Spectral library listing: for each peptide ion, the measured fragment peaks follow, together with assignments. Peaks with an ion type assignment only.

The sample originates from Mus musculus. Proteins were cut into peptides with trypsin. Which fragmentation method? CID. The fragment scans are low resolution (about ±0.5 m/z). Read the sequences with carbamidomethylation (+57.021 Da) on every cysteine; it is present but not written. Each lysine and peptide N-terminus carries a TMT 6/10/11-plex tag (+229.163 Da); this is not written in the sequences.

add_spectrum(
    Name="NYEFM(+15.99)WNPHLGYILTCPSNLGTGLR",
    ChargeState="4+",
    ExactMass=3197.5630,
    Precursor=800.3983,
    ms2={345.19: (3.7, "y3"), 446.21: (5.9, "y4"), 457.94: (29.1, "y9²⁺"), 503.30: (25.8, "y5"), 504.20: (6.2, "y5+i"), 537.98: (25.6, "y10²⁺"), 588.34: (11.3, "y11²⁺"), 616.40: (6.7, "y6"), 730.45: (7.9, "y7"), 896.38: (6.7, "y9-H2O"), 897.53: (8.8, "y9-NH3"), 899.76: (100.0, "b12²⁺"), 914.40: (86.5, "y9"), 956.27: (61.6, "b13²⁺"), 1012.86: (77.7, "b14²⁺"), 1054.35: (26.2, "b15-H2O²⁺ or b15-NH3²⁺"), 1062.88: (17.3, "b15²⁺"), 1074.50: (14.6, "y10"), 1075.67: (6.0, "y10+i"), 1143.44: (56.6, "b16²⁺"), 1175.54: (5.1, "y11"), 1176.65: (4.6, "y11+i")}
)
P(correct): 99%

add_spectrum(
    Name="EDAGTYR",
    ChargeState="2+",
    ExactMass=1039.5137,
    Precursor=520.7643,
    ms2={158.08: (2.9, "y1-NH3"), 175.16: (6.9, "y1"), 338.25: (4.3, "y2"), 359.20: (6.3, "b1"), 474.20: (100.0, "b2"), 475.19: (8.7, "b2+i"), 496.12: (13.2, "y4"), 511.85: (41.3, "precursor-H2O²⁺"), 545.17: (3.3, "b3"), 549.18: (2.2, "y5-H2O"), 567.19: (97.4, "y5"), 568.06: (13.9, "y5+i"), 602.19: (4.0, "b4"), 685.16: (6.6, "b5-H2O"), 703.19: (16.0, "b5"), 848.21: (4.5, "b6-H2O"), 866.32: (14.6, "b6")}
)
P(correct): 99%

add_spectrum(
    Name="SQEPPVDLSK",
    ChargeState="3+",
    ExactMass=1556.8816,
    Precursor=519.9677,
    ms2={376.16: (60.6, "y1"), 377.07: (5.4, "y1+i"), 384.66: (5.2, "b5²⁺"), 434.25: (33.9, "b6²⁺"), 463.14: (63.2, "y2"), 464.09: (7.4, "y2+i"), 491.75: (39.4, "b7²⁺"), 493.02: (29.6, "y7²⁺"), 513.94: (78.4, "precursor-H2O³⁺"), 548.21: (88.7, "b8²⁺"), 574.03: (12.5, "b3"), 576.17: (5.7, "y3"), 582.81: (9.2, "b9-H2O²⁺"), 591.73: (100.0, "b9²⁺"), 691.11: (12.8, "y4")}
)
P(correct): 98%

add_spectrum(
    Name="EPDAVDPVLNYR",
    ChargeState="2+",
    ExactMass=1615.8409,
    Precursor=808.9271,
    ms2={331.34: (3.1, "a1"), 359.20: (11.6, "b1"), 571.24: (21.9, "b3"), 642.41: (2.2, "b4"), 741.35: (4.7, "b5"), 761.46: (100.0, "y6"), 799.77: (10.5, "precursor-H2O²⁺"), 856.42: (80.4, "b6"), 876.36: (2.3, "y7"), 1046.61: (19.9, "y9"), 1052.41: (2.4, "b8"), 1165.66: (1.4, "b9"), 1258.72: (22.0, "y11")}
)
P(correct): 99%

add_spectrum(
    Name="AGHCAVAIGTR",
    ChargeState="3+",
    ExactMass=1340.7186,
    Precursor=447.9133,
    ms2={175.04: (9.9, "y1"), 328.21: (47.3, "b4²⁺"), 333.18: (19.0, "y3"), 363.71: (100.0, "b5²⁺"), 413.22: (95.8, "b6²⁺"), 424.05: (31.8, "y8²⁺"), 442.01: (18.6, "precursor-H2O³⁺"), 495.08: (23.8, "b3"), 496.01: (6.4, "b3+i"), 505.15: (8.4, "b8²⁺"), 517.15: (58.0, "y5"), 518.16: (6.1, "y5+i"), 616.20: (42.4, "y6"), 617.27: (6.6, "y6+i"), 687.23: (22.3, "y7"), 688.24: (3.8, "y7+i")}
)
P(correct): 99%

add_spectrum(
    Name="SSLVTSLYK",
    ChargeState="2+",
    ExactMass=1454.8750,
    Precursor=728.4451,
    ms2={376.33: (100.0, "y1"), 404.33: (12.7, "b2"), 517.35: (44.3, "b3"), 539.32: (43.9, "y2"), 616.34: (60.9, "b4"), 617.36: (15.4, "b4+i"), 652.24: (19.7, "y3"), 717.38: (45.6, "b5"), 719.43: (77.8, "precursor-H2O²⁺"), 739.44: (33.3, "y4"), 740.54: (11.5, "y4+i"), 804.38: (17.2, "b6"), 840.32: (73.9, "y5"), 917.41: (22.7, "b7"), 939.51: (47.7, "y6"), 1080.50: (32.0, "b8"), 1139.65: (16.7, "y8")}
)
P(correct): 99%